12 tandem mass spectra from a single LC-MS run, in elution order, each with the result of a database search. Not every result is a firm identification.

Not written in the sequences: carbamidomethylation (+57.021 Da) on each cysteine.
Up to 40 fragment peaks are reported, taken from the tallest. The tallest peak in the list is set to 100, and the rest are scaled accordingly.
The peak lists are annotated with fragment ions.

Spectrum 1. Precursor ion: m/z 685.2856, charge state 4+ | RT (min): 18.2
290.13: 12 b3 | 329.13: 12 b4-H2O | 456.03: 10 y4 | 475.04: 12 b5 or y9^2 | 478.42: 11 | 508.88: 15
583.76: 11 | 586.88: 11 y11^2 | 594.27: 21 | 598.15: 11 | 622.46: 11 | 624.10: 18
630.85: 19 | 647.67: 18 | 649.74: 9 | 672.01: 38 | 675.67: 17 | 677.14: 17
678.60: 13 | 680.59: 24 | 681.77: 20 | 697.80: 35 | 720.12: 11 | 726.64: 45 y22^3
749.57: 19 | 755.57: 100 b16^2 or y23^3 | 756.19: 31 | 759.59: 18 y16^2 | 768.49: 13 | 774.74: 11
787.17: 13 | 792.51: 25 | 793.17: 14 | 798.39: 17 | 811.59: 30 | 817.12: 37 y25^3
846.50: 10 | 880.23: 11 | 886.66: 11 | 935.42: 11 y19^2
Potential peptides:
- [Formyl]-SSSGQSSGYSQHGSGSGHSSGYGQHGSR	less likely

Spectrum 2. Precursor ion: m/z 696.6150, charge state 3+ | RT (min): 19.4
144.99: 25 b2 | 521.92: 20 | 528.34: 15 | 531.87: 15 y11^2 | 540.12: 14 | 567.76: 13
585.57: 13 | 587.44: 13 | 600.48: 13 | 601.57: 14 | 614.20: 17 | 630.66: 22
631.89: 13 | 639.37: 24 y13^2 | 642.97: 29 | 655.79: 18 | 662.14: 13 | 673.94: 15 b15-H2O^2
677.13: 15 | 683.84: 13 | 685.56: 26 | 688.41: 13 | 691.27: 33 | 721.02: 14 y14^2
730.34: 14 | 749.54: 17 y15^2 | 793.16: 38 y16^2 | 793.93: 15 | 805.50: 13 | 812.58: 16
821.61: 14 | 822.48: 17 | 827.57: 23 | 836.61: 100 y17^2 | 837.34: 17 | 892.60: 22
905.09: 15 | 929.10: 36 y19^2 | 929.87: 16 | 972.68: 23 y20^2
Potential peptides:
- SGSGQSSGYSQHGSGSSHSSGY	highly likely
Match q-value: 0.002
Residues the ladder does not order: S1-G2, G4-Q5, S10-Q11, H12-Y22

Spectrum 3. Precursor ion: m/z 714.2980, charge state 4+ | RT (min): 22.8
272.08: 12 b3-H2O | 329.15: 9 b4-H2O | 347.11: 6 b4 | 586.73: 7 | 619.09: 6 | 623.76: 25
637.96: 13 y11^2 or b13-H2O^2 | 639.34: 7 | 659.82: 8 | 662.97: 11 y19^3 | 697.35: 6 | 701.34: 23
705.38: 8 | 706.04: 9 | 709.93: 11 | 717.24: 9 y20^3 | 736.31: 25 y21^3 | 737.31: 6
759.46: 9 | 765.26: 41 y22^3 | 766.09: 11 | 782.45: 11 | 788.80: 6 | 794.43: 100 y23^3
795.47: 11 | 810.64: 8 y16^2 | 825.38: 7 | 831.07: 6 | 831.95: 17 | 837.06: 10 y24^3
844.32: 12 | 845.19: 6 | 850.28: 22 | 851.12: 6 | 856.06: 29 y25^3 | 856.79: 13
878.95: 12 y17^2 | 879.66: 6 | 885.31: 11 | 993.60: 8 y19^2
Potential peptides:
- [Formyl]-SSSGQSSGYTQHGSGSGHSSSYEQHGSR	less likely

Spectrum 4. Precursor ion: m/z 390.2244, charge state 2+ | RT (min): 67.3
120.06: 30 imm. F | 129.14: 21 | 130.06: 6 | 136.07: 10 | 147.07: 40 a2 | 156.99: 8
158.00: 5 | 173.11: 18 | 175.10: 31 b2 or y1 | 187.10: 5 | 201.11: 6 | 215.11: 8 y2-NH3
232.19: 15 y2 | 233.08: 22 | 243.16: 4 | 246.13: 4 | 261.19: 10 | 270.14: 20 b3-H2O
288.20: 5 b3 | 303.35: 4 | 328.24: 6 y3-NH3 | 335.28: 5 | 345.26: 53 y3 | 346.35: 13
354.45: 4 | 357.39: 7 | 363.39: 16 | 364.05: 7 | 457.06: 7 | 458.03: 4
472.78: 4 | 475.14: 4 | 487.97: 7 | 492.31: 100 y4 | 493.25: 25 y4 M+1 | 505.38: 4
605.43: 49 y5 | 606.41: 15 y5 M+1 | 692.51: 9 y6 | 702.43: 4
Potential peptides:
- SSLFLGR	almost certain
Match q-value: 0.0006
Residues the ladder does not order: G6-R7

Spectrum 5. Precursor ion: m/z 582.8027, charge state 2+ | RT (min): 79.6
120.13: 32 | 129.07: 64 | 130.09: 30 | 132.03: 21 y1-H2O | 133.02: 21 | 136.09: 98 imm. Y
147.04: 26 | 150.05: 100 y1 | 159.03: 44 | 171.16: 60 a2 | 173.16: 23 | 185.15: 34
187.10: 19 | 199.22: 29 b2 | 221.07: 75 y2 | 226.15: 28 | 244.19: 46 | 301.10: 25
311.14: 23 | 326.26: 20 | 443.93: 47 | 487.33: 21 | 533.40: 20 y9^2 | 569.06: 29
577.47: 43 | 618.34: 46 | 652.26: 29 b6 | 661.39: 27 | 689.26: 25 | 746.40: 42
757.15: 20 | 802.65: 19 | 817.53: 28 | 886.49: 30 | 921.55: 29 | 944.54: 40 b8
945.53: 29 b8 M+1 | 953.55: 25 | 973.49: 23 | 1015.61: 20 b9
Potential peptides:
- VVKPLDYEAM	almost certain
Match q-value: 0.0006
Residues the ladder does not order: K3-D6, Y7-E8

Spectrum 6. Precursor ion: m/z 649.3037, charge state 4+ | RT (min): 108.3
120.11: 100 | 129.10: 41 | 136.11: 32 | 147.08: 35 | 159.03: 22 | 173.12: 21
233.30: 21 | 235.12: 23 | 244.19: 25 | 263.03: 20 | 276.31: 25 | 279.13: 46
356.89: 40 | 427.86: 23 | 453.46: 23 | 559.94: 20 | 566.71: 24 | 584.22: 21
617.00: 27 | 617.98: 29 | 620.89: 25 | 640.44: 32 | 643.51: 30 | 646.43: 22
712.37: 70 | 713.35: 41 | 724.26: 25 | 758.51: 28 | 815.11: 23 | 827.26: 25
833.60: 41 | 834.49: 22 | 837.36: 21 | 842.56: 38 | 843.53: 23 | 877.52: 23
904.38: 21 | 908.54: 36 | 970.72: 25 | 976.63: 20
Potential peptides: no confident match

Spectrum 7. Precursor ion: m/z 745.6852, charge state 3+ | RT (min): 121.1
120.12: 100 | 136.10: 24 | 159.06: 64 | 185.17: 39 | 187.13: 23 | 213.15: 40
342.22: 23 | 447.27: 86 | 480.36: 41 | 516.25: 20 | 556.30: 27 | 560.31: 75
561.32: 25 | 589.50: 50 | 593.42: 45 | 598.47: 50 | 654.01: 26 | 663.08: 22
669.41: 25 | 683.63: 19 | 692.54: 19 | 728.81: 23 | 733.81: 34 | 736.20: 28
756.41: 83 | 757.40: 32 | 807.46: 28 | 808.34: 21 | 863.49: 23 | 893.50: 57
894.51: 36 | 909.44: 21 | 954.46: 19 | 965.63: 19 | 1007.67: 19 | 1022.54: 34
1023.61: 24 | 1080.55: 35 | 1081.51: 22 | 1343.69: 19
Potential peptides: no peptide assigned

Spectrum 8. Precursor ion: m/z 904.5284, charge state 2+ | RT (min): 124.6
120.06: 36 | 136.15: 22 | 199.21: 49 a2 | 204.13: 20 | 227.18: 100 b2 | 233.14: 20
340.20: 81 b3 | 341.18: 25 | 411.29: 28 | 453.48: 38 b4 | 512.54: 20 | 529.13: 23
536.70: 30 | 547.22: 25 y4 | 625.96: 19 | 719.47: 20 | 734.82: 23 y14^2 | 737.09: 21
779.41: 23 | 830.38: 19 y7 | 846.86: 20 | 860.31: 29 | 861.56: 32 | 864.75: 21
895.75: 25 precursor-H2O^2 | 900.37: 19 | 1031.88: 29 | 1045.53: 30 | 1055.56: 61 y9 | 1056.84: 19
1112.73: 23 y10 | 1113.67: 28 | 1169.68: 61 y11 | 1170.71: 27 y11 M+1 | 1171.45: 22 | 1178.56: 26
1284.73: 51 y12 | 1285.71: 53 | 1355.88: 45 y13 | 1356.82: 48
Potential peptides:
- LIILAN[Deamidated]GGPQALVQIMR	almost certain
Residues the ladder does not order: P9-Q10, A11-V13, Q14-R17

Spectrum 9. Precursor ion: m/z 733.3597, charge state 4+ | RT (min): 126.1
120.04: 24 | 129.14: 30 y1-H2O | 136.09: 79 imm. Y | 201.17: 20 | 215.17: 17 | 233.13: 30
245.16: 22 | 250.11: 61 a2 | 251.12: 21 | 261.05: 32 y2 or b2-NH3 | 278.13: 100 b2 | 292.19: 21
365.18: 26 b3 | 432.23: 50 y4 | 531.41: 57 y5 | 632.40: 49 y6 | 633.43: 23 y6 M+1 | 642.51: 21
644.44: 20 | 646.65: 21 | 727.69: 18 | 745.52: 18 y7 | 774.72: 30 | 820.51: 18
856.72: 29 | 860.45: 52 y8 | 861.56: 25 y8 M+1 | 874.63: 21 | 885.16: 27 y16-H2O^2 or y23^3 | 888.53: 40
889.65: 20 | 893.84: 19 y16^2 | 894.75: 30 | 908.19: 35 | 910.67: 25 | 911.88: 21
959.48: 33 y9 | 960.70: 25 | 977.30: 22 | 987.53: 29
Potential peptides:
- NYSPYYNT[Formyl]IDDLKDQIVDLTVGNNK	less likely
- NYSPYYNTIDDLK[Formyl]DQIVDLTVGNNK	less likely

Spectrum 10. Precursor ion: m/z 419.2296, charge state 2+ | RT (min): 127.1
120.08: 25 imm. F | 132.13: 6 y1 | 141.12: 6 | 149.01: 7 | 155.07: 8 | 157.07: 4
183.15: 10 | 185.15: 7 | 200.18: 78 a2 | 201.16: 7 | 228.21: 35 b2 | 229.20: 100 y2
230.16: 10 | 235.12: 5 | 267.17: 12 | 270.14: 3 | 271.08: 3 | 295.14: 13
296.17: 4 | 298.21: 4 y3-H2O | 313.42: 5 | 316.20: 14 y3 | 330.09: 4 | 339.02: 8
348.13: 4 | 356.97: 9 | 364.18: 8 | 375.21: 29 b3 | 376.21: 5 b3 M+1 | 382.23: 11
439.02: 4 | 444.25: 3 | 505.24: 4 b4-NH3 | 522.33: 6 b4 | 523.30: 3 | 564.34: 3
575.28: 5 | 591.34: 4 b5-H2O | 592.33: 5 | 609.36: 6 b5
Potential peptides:
- NIFFSPL	almost certain
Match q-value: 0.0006
Residues the ladder does not order: N1-I2

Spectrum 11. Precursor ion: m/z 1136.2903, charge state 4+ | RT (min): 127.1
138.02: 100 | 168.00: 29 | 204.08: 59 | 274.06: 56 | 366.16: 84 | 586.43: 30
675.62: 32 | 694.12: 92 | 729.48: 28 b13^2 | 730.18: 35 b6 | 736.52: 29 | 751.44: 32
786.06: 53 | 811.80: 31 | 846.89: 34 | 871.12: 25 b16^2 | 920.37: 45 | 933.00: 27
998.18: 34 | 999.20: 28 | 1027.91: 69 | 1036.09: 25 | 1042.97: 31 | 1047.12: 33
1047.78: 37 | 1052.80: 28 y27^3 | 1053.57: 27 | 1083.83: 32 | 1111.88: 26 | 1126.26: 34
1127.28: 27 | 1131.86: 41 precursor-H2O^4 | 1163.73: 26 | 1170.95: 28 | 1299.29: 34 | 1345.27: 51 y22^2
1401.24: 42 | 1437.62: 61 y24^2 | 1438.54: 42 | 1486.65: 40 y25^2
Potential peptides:
- QPNCDDPETEEAALVAIDYIN[Deamidated]QNLPWGYKHTLNQIDEVK	less likely
- QPNCDDPETEEAALVAIDYINQNLPWGYKHTLN[Deamidated]QIDEVK	less likely
- QPNCDDPETEEAALVAIDYINQ[Deamidated]NLPWGYKHTLNQIDEVK	less likely
- QPNCDDPETEEAALVAIDYINQNLPWGYKHTLNQ[Deamidated]IDEVK	less likely

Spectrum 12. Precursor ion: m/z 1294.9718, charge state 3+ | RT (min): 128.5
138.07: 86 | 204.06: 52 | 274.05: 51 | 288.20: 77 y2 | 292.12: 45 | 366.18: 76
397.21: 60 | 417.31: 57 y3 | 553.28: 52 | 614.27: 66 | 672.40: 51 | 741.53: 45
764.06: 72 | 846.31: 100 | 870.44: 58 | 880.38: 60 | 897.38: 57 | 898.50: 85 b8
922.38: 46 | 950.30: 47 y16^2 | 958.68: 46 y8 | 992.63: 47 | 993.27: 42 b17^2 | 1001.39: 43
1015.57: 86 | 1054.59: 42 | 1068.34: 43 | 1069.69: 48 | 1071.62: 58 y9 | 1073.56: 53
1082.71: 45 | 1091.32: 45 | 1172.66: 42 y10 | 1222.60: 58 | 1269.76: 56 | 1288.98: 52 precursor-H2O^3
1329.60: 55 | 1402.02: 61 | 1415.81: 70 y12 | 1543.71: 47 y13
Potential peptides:
- ILDVNDN[Deamidated]IPYMEQSSYTIEIQENTLNSNLLEIR	less likely
- ILDVN[Deamidated]DNIPYMEQSSYTIEIQENTLNSNLLEIR	less likely
- ILDVNDNIPYMEQ[Deamidated]SSYTIEIQENTLNSNLLEIR	less likely
- ILDVNDNIPYMEQSSYTIEIQ[Deamidated]ENTLNSNLLEIR	less likely

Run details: The sample comes from Homo sapiens. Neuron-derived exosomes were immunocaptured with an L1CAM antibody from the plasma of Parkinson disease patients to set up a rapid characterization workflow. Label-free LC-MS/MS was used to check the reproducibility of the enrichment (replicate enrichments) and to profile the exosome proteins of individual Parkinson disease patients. Plasma was cleared by centrifugation and L1CAM/CD171 exosomes were captured on antibody-coated ELISA plates. Exosomes were lysed in SDS, reduced, alkylated and digested with Trypsin/Lys-C on S-trap micro filters. Easy-nLC 1000 with a 50 cm C18 EASY-Spray column and an Orbitrap Fusion, label-free. Recorded for this sample: material: neuron-derived exosomes from blood plasma; clinical group: Parkinson disease; extract: L1CAM immunocapture, S-trap tryptic digest. Enzyme used for proteolysis: trypsin. Which instrument and fragmentation? Orbitrap Fusion and HCD. MS2 resolution: low (0.5 m/z tolerance).